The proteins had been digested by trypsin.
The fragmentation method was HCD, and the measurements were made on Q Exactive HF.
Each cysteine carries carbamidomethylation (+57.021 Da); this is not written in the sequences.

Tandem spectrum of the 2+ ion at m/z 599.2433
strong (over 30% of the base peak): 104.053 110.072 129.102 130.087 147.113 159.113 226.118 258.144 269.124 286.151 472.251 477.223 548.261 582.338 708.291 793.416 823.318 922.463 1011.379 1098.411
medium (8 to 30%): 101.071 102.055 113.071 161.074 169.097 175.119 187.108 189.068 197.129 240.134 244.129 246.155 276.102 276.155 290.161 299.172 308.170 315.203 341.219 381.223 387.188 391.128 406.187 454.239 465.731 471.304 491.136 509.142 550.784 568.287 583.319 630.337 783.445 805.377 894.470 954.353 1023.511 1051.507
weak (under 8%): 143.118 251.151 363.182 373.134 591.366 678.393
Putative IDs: {"VSGMDCAACAR": "99%"}
PTMs: only the fixed ones
Formula: C44H76N16O17S3
Error: -1.3 ppm
Matched intensity: 37%
Cleavages seen: 10 of 10
Neutral mass: 1196.472 Da
Order taken from the database: none
Assignments: 175.119 (y1); 246.155 (y2); 406.187 (y3); 477.223 (y4); 548.261 (y5); 708.291 (y6); 823.318 (y7); 954.353 (y8); 1011.379 (y9); 1098.411 (y10); 187.108 (b2); 244.129 (b3); 169.097 (b2-H2O); 226.118 (b3-H2O); 159.113 (a2); 276.102 (internal SGM); 391.128 (internal SGMD); 104.053 (imm(M))